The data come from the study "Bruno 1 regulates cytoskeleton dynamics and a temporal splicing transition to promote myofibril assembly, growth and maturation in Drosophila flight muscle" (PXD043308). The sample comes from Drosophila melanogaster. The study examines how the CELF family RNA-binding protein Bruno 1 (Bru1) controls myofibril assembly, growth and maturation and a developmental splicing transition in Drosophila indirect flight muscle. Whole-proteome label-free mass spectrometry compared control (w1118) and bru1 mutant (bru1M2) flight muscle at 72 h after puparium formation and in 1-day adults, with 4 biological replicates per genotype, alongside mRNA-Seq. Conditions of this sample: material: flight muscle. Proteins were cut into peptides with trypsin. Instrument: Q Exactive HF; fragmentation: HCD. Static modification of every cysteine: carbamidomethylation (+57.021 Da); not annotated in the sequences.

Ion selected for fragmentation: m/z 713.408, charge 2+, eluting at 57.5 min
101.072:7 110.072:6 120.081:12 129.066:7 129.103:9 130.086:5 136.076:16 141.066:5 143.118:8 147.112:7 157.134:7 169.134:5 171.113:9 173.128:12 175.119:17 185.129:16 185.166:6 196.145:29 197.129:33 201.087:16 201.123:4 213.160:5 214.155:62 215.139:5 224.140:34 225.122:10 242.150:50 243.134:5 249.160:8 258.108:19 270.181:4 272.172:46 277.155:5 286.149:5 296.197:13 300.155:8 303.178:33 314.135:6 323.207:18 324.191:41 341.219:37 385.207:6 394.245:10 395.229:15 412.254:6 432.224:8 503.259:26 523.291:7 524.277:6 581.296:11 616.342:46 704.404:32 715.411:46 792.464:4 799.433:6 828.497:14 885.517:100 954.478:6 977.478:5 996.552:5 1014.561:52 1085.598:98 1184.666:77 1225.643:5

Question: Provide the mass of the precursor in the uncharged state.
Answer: The neutral mass is 1424.801 Da, from (m/z − 1.00728) × 2.

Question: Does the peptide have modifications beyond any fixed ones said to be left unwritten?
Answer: Negative.

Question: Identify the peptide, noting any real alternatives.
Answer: QLVAEGLVLAEQR
Confidence: 0.99

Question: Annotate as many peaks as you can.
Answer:
- a1, 101.07
- internal VA-CO, 143.12
- internal LA-CO, 157.13
- internal VA, 171.11
- y1, 175.12
- internal LA, 185.13
- internal LV-CO, 185.17
- internal AE, 201.09
- internal LV, 213.16
- a2, 214.16
- b2-H2O, 224.14
- b2-NH3, 225.12
- b2, 242.15
- internal EQ, 258.11
- internal GLV, 270.18
- y2-NH3, 286.15
- internal VAE, 300.16
- y2, 303.18
- b3-H2O, 323.21
- b3-NH3, 324.19
- b3, 341.22
- b4-H2O, 394.25
- b4-NH3, 395.23
- b4, 412.25
- y3, 432.22
- y4, 503.26
- b5-H2O, 523.29
- b5-NH3, 524.28
- b6-NH3, 581.30
- y5, 616.34
- p-H2O^2+, 704.40
- y6, 715.41
- b8-H2O, 792.46
- y7, 828.50
- y8, 885.52
- y9-H2O, 996.55
- y9, 1014.56
- y10, 1085.60
- y11, 1184.67

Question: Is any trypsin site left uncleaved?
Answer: The peptide contains none.

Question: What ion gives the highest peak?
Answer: Assignment for m/z 885.517: y8, i.e. the last 8 residues (GLVLAEQR), charge 1+.